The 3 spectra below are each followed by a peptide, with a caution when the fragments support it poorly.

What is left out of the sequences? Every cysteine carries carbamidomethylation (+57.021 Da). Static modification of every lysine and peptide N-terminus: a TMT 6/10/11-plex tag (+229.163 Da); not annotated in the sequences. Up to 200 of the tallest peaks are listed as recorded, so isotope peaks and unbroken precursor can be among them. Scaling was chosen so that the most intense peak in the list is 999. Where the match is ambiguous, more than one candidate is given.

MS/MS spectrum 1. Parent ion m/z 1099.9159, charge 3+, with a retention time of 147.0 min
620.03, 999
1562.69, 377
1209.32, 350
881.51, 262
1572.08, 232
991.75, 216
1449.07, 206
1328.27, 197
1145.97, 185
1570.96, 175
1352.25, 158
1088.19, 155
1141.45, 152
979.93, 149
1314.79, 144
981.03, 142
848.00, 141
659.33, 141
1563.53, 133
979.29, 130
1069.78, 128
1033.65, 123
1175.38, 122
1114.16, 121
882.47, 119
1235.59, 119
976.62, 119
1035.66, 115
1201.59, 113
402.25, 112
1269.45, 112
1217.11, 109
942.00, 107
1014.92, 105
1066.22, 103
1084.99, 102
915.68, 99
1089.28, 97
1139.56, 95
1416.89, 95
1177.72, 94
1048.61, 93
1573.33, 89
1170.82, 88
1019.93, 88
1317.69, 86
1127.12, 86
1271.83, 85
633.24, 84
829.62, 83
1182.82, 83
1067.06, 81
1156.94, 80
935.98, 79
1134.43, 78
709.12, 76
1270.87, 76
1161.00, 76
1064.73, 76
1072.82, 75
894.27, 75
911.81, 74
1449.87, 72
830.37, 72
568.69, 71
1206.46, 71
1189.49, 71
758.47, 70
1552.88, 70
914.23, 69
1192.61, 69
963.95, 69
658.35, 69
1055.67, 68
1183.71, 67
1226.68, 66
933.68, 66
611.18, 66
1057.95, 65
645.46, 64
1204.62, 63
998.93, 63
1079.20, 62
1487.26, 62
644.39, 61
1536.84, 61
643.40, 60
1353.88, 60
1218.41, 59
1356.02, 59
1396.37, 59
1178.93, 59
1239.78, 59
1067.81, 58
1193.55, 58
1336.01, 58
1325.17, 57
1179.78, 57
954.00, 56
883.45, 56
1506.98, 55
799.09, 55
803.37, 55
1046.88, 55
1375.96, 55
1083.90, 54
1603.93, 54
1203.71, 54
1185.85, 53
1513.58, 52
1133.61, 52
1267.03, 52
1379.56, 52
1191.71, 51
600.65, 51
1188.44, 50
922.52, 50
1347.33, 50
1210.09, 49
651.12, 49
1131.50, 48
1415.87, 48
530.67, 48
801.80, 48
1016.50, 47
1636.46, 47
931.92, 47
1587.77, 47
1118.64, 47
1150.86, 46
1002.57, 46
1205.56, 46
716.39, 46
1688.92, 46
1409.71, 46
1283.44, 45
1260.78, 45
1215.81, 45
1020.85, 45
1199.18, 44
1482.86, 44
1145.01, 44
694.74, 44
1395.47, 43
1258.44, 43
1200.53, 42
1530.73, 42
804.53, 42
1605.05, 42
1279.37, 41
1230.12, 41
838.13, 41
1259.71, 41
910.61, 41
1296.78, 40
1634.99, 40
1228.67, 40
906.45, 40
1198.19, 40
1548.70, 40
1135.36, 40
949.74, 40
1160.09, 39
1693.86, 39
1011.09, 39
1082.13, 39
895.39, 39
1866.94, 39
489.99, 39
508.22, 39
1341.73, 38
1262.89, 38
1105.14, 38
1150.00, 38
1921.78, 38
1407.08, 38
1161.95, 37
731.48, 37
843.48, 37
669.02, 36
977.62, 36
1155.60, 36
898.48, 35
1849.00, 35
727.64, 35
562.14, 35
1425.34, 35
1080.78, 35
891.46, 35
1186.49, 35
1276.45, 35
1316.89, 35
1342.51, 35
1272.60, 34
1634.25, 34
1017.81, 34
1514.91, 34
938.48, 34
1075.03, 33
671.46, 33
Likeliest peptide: GDLENAFLN[+0.9840]LVQCIQNKPLYFADR (confidence 75%); GDLENAFLNLVQCIQN[+0.9840]KPLYFADR (confidence 15%)
Assigned peaks under the best match: y4+ at 508.22; y5+ at 671.46; y7+ at 881.51; y8++ at 620.03; y18++ at 1235.59; y22++ at 1449.07; b2+ at 402.25; b4+ at 644.39; b5+ at 758.47; b6+ at 829.62; b7+ at 976.62; b9+ at 1204.62; b10+ at 1317.69; b11+ at 1416.89; b17++ at 1209.32; b23++ at 1562.69; y7+ M+1 at 882.47; b7+ M+1 at 977.62; b9+ M+1 at 1205.56

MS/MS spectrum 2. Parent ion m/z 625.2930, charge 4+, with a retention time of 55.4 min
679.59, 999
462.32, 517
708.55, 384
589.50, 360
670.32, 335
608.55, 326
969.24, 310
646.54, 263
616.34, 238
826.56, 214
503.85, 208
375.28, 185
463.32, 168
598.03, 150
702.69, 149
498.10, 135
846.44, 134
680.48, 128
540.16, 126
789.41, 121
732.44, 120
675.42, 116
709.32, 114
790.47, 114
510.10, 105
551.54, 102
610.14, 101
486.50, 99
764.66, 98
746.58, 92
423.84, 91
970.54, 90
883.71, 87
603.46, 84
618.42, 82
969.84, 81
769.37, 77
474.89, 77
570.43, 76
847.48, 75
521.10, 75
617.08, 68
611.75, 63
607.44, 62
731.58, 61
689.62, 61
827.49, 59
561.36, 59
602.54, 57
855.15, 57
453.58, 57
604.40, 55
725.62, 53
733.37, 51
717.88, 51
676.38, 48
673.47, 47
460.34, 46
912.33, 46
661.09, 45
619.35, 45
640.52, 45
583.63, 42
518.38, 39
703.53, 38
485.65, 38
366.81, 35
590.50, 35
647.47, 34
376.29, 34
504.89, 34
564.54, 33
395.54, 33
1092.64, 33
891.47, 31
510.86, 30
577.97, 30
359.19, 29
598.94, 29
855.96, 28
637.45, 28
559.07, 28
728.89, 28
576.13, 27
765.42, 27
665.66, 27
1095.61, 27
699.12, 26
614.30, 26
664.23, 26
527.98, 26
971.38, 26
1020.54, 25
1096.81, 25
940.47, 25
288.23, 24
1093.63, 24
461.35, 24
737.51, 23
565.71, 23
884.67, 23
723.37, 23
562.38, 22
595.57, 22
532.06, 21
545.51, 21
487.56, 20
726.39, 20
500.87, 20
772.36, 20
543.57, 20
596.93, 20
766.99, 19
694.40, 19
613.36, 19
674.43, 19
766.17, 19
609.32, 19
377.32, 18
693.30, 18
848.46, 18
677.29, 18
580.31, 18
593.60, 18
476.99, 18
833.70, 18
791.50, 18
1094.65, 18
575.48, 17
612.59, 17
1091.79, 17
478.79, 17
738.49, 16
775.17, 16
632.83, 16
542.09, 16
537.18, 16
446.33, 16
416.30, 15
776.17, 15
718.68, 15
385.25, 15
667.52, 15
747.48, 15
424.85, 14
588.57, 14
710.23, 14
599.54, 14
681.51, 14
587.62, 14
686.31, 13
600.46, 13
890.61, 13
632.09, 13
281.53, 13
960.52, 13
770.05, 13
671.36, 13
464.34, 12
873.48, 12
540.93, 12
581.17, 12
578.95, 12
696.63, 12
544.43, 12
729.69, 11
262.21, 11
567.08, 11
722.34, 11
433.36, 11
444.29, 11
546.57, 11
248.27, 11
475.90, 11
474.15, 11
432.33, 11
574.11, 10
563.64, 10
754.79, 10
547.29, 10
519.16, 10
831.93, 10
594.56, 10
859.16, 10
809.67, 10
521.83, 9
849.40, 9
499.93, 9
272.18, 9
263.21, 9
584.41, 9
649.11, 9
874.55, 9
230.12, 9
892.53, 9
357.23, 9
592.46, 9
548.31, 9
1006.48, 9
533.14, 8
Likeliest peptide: HYSSSRSGGGGGGGGCGGGGGVSSLR picked at isotope +2 (confidence 90%)
Assigned peaks: y2+ at 288.23; y3+ at 375.28; y4+ at 462.32; y5+ at 561.36; y6+ at 618.42; y7+ at 675.42; y8+ at 732.44; y9+ at 789.41; y10+ at 846.44; y10++ at 423.84; y11++ at 503.85; y14++ at 589.50; y16++ at 646.54; b10++ at 603.46; y3+ M+1 at 376.29; y4+ M+1 at 463.32; y5+ M+1 at 562.38; y8+ M+1 at 733.37; y10+ M+1 at 847.48

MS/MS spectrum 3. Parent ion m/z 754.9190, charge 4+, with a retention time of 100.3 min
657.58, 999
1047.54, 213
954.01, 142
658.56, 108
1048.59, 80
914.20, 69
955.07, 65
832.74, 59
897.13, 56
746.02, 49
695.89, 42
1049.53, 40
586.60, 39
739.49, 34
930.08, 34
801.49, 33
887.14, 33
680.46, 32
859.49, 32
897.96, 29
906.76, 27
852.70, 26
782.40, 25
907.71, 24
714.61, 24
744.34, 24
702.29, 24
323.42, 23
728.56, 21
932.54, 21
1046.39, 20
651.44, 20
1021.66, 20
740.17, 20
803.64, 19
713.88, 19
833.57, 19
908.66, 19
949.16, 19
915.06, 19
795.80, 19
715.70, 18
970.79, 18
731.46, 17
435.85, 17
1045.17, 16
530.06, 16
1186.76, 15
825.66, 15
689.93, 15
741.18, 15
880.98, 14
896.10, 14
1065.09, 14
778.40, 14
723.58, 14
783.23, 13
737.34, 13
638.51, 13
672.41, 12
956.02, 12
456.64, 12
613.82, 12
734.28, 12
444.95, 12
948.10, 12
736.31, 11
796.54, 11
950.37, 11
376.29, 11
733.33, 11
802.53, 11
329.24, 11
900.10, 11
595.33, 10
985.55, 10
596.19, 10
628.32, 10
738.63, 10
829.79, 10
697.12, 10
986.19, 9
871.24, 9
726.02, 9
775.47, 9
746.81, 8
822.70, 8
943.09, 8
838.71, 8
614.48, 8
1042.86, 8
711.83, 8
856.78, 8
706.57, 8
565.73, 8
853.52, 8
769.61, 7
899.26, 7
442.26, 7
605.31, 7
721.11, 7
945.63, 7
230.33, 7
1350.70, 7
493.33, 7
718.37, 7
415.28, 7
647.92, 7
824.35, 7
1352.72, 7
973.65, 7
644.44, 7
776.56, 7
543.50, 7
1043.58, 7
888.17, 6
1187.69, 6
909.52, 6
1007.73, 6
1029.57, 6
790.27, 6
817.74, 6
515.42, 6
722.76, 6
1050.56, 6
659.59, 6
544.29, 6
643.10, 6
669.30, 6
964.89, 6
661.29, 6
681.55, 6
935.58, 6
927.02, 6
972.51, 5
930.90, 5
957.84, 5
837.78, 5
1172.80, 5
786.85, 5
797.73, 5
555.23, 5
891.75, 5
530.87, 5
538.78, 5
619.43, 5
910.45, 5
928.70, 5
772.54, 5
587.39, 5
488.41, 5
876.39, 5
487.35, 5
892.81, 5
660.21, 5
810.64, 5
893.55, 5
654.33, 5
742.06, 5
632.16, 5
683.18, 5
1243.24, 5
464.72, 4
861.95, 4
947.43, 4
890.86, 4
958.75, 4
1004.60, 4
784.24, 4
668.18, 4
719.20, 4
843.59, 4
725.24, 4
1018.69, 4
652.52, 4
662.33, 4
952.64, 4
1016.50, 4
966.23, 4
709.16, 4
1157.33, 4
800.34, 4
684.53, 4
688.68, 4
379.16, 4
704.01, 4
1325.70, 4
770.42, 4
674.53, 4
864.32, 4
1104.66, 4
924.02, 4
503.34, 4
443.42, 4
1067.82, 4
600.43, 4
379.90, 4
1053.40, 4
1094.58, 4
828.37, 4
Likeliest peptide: VITEEMN[+0.9840]GKEISPGSGPGEIRK (confidence 95%)
Assigned peaks: y3++ at 323.42; y11++ at 657.58; y16+++ at 695.89; y17+++ at 739.49; y21+++ at 897.13; b5+ at 801.49; b6+ at 932.54; b7+ at 1047.54; b11++ at 852.70; b12-H2O++ at 887.14; b5+ M+1 at 802.53; b7+ M+1 at 1048.59

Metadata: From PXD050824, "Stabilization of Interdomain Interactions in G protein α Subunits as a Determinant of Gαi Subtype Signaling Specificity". Origin (species): Homo sapiens. Digestion of the proteins employed trypsin. Spectra from Orbitrap Fusion, fragmentation method CID. Low-resolution MS/MS; allow 0.5 m/z on fragment masses.